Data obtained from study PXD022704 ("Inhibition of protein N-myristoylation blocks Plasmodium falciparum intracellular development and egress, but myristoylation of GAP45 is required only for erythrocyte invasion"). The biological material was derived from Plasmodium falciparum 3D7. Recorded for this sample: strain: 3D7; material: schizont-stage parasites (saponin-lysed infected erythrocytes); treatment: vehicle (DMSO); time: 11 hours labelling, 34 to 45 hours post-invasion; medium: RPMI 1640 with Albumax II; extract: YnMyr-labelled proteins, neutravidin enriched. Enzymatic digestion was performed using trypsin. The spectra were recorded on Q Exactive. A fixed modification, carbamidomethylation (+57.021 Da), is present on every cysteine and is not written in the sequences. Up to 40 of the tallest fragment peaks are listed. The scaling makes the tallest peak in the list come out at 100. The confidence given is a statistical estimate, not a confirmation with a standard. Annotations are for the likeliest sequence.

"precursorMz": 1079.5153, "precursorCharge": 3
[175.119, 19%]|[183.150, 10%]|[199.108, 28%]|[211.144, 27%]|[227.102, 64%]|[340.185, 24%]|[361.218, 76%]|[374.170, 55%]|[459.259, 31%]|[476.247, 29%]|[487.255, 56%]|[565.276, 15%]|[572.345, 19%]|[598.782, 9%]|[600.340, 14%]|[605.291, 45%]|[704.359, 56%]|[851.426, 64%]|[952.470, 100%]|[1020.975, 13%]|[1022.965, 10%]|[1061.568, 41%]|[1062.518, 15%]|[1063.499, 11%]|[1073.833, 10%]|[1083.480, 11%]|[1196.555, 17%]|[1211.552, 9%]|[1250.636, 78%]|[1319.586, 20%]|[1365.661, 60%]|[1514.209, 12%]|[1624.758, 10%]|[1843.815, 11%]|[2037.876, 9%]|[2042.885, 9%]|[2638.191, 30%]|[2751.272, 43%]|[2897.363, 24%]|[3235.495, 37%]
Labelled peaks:
175.12: y1
183.15: a2
199.11: internal PE-CO
211.14: b2
227.10: internal PE
340.19: b3
361.22: y3
374.17: internal PEF
459.26: a4
476.25: y4
487.26: b4
572.35: a5
598.78: b10(2+)
600.34: b5
605.29: y5
704.36: y6
851.43: y7
952.47: y8
1020.98: y18(2+)
1062.52: y9-H2O
1063.50: y9-NH3
1073.83: precursor-NH3(3+)
1196.56: b10
1250.64: y11
1365.66: y12
1624.76: y14
2897.36: y25
Match: IPEFLTDENHPVGYCVN[+0.9840]GIQTFVEDSVR
Estimated probability: 0.99
Modified residues: deamidation on N17 | Chemical formula: C143H214N36O48S | Calculated mass: 3235.5132 Da | Precursor mass error: +3.4 ppm | Backbone bonds with an ion: 15 of 27 | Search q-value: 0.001 | Source protein: Secretory complex protein 61 gamma subunit (PF3D7_0210000, O96183) | Residues: 5-32 | Precursor neutral mass: 3235.524 Da | Order taken from the database: I1-P2, T6-H10, P11-Y14, C15-V16, G18-Q20, S26-V27